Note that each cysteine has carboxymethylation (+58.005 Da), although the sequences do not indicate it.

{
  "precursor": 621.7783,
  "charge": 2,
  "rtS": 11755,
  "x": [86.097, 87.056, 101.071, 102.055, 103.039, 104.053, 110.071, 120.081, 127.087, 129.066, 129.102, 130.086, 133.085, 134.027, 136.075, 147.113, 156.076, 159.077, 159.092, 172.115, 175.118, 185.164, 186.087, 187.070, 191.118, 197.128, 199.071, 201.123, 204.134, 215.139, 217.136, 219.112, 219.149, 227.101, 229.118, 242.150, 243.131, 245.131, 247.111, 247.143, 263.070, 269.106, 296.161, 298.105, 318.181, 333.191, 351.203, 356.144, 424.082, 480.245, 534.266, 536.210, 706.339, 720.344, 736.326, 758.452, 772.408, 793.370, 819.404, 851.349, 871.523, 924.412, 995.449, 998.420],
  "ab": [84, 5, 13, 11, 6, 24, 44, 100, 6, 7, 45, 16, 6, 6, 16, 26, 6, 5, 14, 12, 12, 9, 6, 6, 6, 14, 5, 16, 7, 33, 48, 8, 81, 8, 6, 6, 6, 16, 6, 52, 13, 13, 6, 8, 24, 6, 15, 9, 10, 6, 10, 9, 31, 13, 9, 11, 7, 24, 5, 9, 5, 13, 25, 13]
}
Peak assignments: 147.113: y1, 536.210: y4, 736.326: y6, 851.349: y7, 998.420: y8, 245.131: b2, 129.102: y1-H2O, 130.086: y1-NH3, 217.136: a2, 86.097: imm L/I, 87.056: imm N, 104.053: imm M, 120.081: imm F
Suggested sequence: MLFDSICNNK
Assignment confidence: 85%
Other candidates: something unlisted - 15%
Chemical formula: C52H83N13O18S2
Calculated monoisotopic mass: 1241.5420 Da
Precursor mass error: +0.0 ppm
Explained intensity: 37%
Cleavages seen: 5 of 9
Measured neutral mass: 1241.542 Da
Termini: one end was not made by the enzyme
Order not fixed by the main ion series: M1-L2, S5-I6, C7-N9

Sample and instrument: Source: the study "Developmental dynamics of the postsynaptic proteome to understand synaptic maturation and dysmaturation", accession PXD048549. The study's record names Callithrix jacchus and Mus musculus. Recorded for this sample: health: normal; time: adult; extract: postsynaptic density fraction. Proteolysis: trypsin. Spectra were recorded on Q Exactive HF-X using HCD fragmentation.